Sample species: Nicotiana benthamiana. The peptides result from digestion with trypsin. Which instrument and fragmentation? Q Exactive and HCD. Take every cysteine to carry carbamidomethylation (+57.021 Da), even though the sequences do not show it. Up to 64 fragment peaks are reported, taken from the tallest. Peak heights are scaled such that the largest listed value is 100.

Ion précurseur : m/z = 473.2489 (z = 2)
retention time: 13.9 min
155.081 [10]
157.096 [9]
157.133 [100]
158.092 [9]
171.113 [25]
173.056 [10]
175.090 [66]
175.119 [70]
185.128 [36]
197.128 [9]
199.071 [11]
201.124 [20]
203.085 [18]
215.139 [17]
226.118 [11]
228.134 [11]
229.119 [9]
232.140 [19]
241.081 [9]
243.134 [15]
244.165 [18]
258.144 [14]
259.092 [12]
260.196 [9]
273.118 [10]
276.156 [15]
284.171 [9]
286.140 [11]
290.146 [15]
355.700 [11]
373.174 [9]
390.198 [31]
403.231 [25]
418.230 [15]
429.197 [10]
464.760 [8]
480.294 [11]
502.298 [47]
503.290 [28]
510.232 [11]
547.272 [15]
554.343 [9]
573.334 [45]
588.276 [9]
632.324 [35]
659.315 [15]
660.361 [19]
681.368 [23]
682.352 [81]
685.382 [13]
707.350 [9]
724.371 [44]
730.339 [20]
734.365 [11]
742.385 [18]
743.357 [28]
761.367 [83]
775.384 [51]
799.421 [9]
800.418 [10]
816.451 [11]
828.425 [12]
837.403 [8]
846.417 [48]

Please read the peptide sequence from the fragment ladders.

The precursor m/z of 473.2489 at charge 2+ translates to a neutral mass of 944.483 Da.

The y ions, taken from the C-terminus, build up from water plus a proton (19.018):
y2 276.156: +257.138 = possibly E + K, or R + T
y4 418.230: +142.074 = perhaps A + A
y5 547.272: +129.042 = E
y6 660.361: +113.089 = L/I
y7 775.384: +115.023 = D
y8 846.417: +71.033 = A
Difference between MH+ and the last y ion: 99.07 = V

From the N-terminus, the b series, with one proton (1.007) as its origin:
b2 171.113: +170.106 = possibly A + V, or G + L/I
b3 286.140: +115.027 = D

That gives VADLE[142.074][257.138]; these steps do not settle the rest. Leu and Ile weigh the same, so both are written L.

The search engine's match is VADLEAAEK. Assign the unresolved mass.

AA accounts for the 142.074 gap (calc. 142.074).
EK accounts for the 257.138 gap (calc. 257.138).
Peptide mass: 944.481 Da (calculated).

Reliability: confident, 98%
Fragment annotation:
- y7+, 775.384
- y8+, 846.417
- b2+, 171.113
- y6+, 660.361
- y2+, 276.156
- y4+, 418.230
- y5+, 547.272
- a3+, 258.144
- b3+, 286.140